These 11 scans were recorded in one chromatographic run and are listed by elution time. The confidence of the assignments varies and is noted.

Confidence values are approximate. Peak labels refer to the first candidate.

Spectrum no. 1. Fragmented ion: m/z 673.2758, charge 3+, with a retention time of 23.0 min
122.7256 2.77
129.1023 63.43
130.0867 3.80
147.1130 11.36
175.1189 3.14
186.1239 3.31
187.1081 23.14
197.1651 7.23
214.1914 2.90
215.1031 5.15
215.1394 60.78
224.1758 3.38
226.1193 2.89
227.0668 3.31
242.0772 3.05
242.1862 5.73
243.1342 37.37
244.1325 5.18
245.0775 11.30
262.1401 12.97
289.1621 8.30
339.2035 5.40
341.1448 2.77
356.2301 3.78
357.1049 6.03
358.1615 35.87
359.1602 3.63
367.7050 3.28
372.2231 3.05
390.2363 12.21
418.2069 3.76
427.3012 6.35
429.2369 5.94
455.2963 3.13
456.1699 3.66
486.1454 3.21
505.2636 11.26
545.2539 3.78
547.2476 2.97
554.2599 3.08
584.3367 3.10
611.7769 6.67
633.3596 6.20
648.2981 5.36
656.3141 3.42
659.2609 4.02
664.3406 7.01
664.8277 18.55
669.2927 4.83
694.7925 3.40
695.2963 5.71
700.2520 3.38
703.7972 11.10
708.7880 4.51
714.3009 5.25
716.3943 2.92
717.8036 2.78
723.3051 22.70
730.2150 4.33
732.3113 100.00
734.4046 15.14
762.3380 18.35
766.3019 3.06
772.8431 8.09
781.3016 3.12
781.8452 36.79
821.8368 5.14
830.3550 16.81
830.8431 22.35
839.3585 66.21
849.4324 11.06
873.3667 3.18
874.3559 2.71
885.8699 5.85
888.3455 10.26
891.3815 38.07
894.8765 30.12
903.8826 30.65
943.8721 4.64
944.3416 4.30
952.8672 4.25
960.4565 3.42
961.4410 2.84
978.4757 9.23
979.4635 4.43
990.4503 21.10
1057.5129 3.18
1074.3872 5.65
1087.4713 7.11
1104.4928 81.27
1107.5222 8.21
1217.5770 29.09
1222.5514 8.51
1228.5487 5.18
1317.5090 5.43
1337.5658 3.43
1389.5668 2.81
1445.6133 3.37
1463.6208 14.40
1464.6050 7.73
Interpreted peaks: y1-H2O+ (129.10), y1-NH3+ (130.09), y1+ (147.11), y3-NH3++ (187.11), internal DV (215.10), a2+ (215.14), internal ED-H2O (227.07), b2+ (243.13), y2-H2O+ (244.13), internal ED (245.08), y2+ (262.14), b3+ (358.16), y6++ (367.71), y3-H2O+ (372.22), y3+ (390.24), y4+ (505.26), y9-H2O++ (545.25), y9++ (554.26), y10++ (611.78), y5+ (633.36), y11++ (669.29), y12-H3PO4++ (703.80), y6-H2O+ (716.39), y13-H3PO4++ (732.31), y6+ (734.40), y13++ (781.30), y14-H3PO4++ (781.85), y14-H2O++ (821.84), y14++ (830.84), y15-H3PO4++ (839.36), y7+ (849.43), y15++ (888.35), y16-H3PO4++ (903.88), y16-H2O++ (943.87), y16++ (952.87), y8-H2O+ (960.46), y8-NH3+ (961.44), y8+ (978.48), y9+ (1107.52), y10+ (1222.55), y11+ (1337.57), y13-H3PO4+ (1463.62)
Potential peptides:
1. IEDVGS(+79.97)DDEEDTKDKDK (prob. 99%)
PTMs: phosphorylation on S6
Elemental formula: C77H125N20O41P
Mass error: +0.3 ppm
Intensity explained: 59%
Bonds covered: 15 of 16

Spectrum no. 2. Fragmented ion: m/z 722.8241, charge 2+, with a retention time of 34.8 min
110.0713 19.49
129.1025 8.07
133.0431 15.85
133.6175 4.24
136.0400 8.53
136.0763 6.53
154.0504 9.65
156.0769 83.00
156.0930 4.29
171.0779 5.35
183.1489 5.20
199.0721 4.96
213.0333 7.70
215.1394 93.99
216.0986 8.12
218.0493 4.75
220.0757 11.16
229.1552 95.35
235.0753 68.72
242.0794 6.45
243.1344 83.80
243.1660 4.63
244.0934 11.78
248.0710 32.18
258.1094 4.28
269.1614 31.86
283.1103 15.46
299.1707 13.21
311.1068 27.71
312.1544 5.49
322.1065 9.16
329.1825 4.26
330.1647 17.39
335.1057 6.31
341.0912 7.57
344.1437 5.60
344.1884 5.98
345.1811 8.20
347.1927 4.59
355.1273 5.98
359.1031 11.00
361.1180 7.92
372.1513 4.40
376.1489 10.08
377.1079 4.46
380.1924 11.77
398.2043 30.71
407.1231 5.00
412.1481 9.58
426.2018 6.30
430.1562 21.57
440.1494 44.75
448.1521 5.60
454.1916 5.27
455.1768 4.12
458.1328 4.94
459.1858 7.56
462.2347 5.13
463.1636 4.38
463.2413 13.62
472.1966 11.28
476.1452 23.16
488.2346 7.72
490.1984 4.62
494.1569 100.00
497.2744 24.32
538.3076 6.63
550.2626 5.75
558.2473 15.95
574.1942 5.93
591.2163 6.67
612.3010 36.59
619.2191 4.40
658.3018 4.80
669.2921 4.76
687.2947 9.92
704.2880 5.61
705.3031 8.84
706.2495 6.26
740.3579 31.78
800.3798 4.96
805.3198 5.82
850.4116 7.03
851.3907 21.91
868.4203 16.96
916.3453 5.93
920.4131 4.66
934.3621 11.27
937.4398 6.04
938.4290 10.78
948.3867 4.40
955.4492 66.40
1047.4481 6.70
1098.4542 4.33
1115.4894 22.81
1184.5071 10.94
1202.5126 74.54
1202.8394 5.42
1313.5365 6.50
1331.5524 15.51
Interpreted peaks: imm(H) (110.07), imm(C(cam)) (133.04), y1+ (156.08), a2+ (215.14), internal SQ (216.10), internal SC(+57.02)-CO (220.08), b2+ (243.13), internal QD (244.09), internal SC(+57.02) (248.07), y2+ (269.16), b3-H2O+ (312.15), b3+ (330.16), internal DVE (344.14), internal QQD (372.15), y3-H2O+ (380.19), y3+ (398.20), y7-NH3++ (426.20), internal SQQD (459.19), internal SC(+57.02)SQ (463.16), b4+ (490.20), y4+ (497.27), y9++ (558.25), y5+ (612.30), y6+ (740.36), y7-H2O+ (850.41), y7-NH3+ (851.39), y7+ (868.42), y8-H2O+ (937.44), y8-NH3+ (938.43), y8+ (955.45), b9+ (1047.45), y9-NH3+ (1098.45), y9+ (1115.49), y10-H2O+ (1184.51), y10+ (1202.51), y11-H2O+ (1313.54), y11+ (1331.55)
Potential peptides:
1. IESC(+57.02)SQQDVELH (prob. 99%)
PTMs: carbamidomethylation on C4
Elemental formula: C58H93N17O24S
Mass error: +2.5 ppm
Intensity explained: 53%
Bonds covered: 11 of 11
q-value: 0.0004
Cleavage: one end was not made by the enzyme

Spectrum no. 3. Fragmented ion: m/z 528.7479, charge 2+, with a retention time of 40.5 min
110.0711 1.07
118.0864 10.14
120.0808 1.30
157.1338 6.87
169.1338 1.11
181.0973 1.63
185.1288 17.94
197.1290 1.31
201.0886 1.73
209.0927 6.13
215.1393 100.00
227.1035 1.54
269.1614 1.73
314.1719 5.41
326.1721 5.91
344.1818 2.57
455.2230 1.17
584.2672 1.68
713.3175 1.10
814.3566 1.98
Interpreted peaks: imm(H) (110.07), a2+ (215.14), y2+ (269.16), b3-H2O+ (326.17), b3+ (344.18), y4+ (455.22), y5+ (584.27), y6+ (713.32), y7+ (814.36)
Potential peptides:
1. ELTEEGEHL (prob. 90%)
PTMs: none
Elemental formula: C44H69N11O19
Mass error: +3.9 ppm
Intensity explained: 68%
Bonds covered: 5 of 8
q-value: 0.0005
Cleavage: one end was not made by the enzyme

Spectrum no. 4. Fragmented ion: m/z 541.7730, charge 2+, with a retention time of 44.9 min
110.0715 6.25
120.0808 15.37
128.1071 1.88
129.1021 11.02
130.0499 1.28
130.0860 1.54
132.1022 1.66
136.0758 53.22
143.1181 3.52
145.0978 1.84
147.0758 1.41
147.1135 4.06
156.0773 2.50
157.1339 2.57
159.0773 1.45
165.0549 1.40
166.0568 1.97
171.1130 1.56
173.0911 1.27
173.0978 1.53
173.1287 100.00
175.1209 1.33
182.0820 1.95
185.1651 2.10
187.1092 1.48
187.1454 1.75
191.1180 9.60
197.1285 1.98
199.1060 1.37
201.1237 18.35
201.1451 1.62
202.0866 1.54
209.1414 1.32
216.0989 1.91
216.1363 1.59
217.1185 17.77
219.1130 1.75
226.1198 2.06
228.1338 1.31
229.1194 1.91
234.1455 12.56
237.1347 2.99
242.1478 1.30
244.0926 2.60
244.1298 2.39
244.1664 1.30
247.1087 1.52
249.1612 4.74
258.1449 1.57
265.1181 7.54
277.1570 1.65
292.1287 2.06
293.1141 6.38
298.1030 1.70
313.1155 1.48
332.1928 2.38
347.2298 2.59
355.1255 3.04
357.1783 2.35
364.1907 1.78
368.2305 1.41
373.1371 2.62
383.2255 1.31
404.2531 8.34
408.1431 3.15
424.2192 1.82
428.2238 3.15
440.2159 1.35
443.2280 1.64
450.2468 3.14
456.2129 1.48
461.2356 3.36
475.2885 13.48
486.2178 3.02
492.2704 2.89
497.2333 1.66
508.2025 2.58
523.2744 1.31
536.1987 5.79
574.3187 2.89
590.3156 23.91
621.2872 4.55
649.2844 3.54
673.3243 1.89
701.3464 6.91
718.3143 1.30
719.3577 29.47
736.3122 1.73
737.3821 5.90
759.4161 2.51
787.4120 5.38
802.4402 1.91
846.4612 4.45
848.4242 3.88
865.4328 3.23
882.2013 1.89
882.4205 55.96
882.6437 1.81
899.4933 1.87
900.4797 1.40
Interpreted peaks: y1-H2O+ (129.10), y1-NH3+ (130.09), imm(Y) (136.08), internal GI-CO (143.12), y1+ (147.11), internal GI (171.11), a2+ (173.13), b2+ (201.12), y2-H2O+ (216.14), y2-NH3+ (217.12), y2+ (234.15), internal DAG (244.09), internal LY-CO (249.16), internal GIS (258.14), internal YE-CO (265.12), internal LY (277.16), internal YE (293.11), y3+ (347.23), internal DAGI (357.18), b3+ (364.19), internal EDAG (373.14), y4+ (404.25), internal YED (408.14), y5+ (475.29), y6+ (590.32), y7-H2O+ (701.35), y7+ (719.36), b7+ (736.31), y8+ (882.42)
Potential peptides:
1. SLYEDAGISK (prob. 99%)
PTMs: none
Elemental formula: C47H75N11O18
Mass error: +2.1 ppm
Intensity explained: 69%
Bonds covered: 8 of 9
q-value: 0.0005
Cleavage: one end was not made by the enzyme

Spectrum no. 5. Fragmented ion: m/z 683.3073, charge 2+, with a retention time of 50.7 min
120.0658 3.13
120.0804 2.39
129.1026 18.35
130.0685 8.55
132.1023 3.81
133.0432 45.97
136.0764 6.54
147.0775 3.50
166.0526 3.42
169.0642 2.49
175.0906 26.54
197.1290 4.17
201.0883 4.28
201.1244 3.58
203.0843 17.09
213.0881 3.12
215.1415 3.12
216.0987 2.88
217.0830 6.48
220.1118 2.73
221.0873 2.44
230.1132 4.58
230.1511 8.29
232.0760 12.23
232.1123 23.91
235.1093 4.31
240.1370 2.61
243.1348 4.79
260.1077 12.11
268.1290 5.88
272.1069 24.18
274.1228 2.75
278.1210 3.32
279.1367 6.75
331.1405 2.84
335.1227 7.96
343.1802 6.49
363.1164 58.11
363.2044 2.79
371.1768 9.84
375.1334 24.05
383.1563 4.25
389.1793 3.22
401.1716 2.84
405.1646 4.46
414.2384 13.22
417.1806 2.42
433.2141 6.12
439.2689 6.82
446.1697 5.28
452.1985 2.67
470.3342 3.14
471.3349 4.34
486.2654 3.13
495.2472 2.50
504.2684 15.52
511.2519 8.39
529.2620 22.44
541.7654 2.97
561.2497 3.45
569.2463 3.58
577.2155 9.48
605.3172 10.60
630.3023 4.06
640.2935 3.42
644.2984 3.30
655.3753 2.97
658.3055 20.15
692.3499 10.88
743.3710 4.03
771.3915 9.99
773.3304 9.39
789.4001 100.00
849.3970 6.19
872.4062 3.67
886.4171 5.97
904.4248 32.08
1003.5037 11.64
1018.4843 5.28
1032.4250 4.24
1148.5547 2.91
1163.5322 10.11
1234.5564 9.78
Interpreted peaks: y1+ (132.10), imm(C(cam)) (133.04), a2+ (175.09), b2+ (203.08), internal DP (213.09), internal TK (230.15), internal AC(+57.02) (232.08), internal C(+57.02)V-CO (232.11), y2-H2O+ (243.13), internal C(+57.02)V (260.11), a3+ (335.12), b3+ (363.12), internal C(+57.02)VD (375.13), internal PSTK (414.24), internal AC(+57.02)VD (446.17), y4-H2O+ (486.27), y4+ (504.27), internal PSTKD (529.26), b5+ (577.22), y5+ (605.32), internal PSTKDE (658.31), y6+ (692.35), y7-H2O+ (771.39), y7+ (789.40), y8-H2O+ (886.42), y8+ (904.42), y9+ (1003.50), y10+ (1163.53), y11+ (1234.56)
Potential peptides:
1. MAC(+57.02)VDPSTKDEL (prob. 99%)
PTMs: carbamidomethylation on C3
Elemental formula: C55H92N14O22S2
Mass error: +3.5 ppm
Intensity explained: 67%
Bonds covered: 9 of 11
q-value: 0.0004
Cleavage: one end was not made by the enzyme

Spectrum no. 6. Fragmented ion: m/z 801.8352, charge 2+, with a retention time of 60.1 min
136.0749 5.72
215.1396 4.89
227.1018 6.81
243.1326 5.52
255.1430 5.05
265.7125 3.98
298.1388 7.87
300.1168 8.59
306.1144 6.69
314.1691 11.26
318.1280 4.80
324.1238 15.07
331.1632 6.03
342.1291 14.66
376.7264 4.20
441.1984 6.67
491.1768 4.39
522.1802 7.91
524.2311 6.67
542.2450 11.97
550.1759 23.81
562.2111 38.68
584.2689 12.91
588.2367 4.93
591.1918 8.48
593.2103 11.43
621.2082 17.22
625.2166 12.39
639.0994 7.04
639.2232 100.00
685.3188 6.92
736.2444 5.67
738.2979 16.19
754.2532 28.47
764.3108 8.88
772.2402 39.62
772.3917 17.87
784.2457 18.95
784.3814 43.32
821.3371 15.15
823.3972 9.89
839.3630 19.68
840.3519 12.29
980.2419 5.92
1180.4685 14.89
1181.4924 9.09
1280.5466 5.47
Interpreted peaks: b3-H2O+ (306.11), b3+ (324.12), b10-H2O++ (524.23), b6+ (625.22), b7+ (738.30), y7+ (764.31), b8-H2O+ (821.34), b8+ (839.36), b11+ (1180.47)
Potential peptides:
1. DAHGDEITPEDVM(+15.99)SA (prob. 80%)

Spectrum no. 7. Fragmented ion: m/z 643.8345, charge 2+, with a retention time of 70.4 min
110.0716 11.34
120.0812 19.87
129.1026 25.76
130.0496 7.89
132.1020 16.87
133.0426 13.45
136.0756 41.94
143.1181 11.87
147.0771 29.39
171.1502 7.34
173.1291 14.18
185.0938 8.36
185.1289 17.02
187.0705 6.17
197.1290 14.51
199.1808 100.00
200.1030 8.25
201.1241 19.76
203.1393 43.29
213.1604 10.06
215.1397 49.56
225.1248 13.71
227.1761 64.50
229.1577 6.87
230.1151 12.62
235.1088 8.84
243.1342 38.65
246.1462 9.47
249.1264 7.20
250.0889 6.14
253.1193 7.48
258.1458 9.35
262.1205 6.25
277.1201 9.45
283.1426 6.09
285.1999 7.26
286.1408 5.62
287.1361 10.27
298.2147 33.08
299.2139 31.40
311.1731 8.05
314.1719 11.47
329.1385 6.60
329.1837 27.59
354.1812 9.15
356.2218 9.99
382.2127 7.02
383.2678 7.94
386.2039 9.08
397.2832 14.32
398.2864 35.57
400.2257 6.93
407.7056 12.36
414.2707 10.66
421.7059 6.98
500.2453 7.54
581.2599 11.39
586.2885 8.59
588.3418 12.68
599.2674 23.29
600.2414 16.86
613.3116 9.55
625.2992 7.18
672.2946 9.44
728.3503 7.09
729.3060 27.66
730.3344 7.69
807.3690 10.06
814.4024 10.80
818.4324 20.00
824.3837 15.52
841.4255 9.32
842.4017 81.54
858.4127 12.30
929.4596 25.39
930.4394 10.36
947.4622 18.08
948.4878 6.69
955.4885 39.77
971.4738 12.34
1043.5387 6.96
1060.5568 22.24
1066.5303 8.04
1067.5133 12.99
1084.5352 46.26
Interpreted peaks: y2-H2O+ (185.13), y2+ (203.14), internal DGI (286.14), y3-H2O+ (314.17), b3-H2O+ (354.18), internal KEQ (386.20), b8++ (421.71), b4+ (500.25), b6+ (672.29), b7+ (729.31), a8+ (814.40), b8-H2O+ (824.38), b8+ (842.40), b9+ (955.49), b10-H2O+ (1066.53), b10-NH3+ (1067.51), b10+ (1084.54)
Potential peptides:
1. NKEQGDGIIELA (prob. 99%)
PTMs: none
Elemental formula: C54H91N15O21
Mass error: +2.4 ppm
Intensity explained: 25%
Bonds covered: 6 of 11
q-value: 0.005
Cleavage: one end was not made by the enzyme

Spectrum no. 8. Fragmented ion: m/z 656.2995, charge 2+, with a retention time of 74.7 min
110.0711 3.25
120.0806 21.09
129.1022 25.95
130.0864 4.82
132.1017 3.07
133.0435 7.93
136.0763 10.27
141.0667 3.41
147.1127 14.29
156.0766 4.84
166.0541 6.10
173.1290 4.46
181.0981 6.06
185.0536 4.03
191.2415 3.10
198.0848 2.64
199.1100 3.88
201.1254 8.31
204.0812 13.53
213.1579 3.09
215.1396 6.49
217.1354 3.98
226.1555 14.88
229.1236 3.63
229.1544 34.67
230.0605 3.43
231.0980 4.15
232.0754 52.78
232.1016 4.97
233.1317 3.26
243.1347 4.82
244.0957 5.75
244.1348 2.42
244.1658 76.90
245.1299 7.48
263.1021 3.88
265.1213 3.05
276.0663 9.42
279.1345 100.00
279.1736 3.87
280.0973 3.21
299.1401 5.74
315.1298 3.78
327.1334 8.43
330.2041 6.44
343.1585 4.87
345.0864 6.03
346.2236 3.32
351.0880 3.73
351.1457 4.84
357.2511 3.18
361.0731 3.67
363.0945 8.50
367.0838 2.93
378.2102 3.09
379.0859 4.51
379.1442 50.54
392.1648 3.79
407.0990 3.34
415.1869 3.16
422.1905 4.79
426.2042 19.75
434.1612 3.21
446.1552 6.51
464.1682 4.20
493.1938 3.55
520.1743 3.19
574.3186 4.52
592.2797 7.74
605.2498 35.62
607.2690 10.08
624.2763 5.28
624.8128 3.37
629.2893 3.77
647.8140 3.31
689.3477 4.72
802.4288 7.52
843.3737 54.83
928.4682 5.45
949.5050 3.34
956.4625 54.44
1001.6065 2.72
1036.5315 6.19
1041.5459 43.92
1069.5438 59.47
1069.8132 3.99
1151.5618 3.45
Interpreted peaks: imm(F) (120.08), y1-H2O+ (129.10), y1-NH3+ (130.09), a1+ (133.04), y1+ (147.11), b2+ (276.07), b3-H2O+ (345.09), b3+ (363.09), y5+ (574.32), b5-H2O+ (605.25), y6+ (689.35), y7+ (802.43), y8+ (949.51), y9+ (1036.53), y10+ (1151.56)
Potential peptides:
1. C(+57.02)DSFLDGELQK (prob. 90%)
PTMs: carbamidomethylation on C1
Elemental formula: C55H86N14O21S
Mass error: +2.4 ppm
Intensity explained: 16%
Bonds covered: 7 of 10
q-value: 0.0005
Cleavage: one end was not made by the enzyme

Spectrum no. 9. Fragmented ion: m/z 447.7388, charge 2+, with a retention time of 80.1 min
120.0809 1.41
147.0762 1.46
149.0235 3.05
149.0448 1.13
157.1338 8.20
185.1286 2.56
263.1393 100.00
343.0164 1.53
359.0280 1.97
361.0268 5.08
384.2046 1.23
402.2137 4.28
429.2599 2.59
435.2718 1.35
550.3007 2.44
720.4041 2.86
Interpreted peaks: imm(F) (120.08), a2+ (147.08), y3+ (435.27), y4+ (550.30), y6+ (720.40)
Potential peptides:
1. SSGLDFLR (prob. 80%)

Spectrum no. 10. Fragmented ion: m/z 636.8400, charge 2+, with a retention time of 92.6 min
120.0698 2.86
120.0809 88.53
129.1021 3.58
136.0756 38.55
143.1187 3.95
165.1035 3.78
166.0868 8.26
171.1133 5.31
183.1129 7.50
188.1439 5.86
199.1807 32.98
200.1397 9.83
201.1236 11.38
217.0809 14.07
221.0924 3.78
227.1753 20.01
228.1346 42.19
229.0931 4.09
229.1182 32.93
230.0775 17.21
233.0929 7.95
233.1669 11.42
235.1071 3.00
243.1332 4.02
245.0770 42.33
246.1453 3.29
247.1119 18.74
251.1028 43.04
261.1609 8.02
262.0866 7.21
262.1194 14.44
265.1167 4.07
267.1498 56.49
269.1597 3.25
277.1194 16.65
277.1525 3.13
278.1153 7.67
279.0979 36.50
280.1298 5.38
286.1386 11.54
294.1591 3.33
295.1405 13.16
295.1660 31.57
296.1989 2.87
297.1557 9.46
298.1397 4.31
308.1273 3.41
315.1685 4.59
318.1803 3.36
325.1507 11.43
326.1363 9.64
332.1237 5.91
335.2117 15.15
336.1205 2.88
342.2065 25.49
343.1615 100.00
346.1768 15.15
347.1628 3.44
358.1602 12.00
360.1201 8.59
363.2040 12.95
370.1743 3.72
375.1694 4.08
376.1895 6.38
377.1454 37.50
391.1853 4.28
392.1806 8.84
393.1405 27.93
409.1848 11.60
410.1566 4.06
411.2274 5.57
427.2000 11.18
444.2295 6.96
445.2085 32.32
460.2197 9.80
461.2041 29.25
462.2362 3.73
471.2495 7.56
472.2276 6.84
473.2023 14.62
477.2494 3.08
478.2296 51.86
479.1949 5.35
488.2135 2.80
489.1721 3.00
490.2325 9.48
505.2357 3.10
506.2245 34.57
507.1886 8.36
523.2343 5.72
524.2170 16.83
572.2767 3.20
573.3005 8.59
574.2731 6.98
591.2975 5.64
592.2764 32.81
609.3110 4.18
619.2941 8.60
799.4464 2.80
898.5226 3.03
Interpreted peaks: nothing assigned
Potential peptides: unassigned

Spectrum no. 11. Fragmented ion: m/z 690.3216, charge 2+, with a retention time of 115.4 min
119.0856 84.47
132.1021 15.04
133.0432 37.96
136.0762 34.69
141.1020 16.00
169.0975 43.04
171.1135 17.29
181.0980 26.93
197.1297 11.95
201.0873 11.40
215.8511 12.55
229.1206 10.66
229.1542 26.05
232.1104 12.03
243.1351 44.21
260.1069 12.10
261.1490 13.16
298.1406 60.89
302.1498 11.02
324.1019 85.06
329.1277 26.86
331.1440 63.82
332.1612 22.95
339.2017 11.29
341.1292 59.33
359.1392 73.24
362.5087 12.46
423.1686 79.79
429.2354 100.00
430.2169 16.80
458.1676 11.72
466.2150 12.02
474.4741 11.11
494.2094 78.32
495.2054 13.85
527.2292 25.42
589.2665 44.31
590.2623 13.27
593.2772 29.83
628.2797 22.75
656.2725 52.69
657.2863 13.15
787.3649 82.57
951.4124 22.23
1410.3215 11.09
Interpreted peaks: y1+ (132.10), imm(C(cam)) (133.04), imm(Y) (136.08), internal PA-CO (141.10), internal PA (169.10), internal VA (171.11), internal VP (197.13), internal AE (201.09), internal C(+57.02)V-CO (232.11), y2-H2O+ (243.14), internal C(+57.02)V (260.11), y2+ (261.15), internal PAE (298.14), b2+ (324.10), internal C(+57.02)PA (329.13), internal C(+57.02)VA (331.14), internal PTC(+57.02)-H2O (341.13), internal PTC(+57.02) (359.14), b3+ (423.17), y4+ (429.24), a4+ (466.22), b4+ (494.21), internal PTC(+57.02)PA (527.23), y5+ (589.27), b5+ (593.28), internal PTC(+57.02)PAE (656.27), y7+ (787.36), b8+ (951.41)
Potential peptides:
1. YC(+57.02)VAVPTC(+57.02)PAEL (prob. 99%)
PTMs: carbamidomethylation on C2 and carbamidomethylation on C8
Elemental formula: C60H94N14O19S2
Mass error: +1.8 ppm
Intensity explained: 78%
Bonds covered: 8 of 11
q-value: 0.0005
Cleavage: one end was not made by the enzyme

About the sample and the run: This one is from Danio rerio. Sample details: material: gut; genotype: wild type. Proteolytic enzyme: trypsin. Fragmentation was carried out by HCD, with Orbitrap Exploris 480 as the instrument.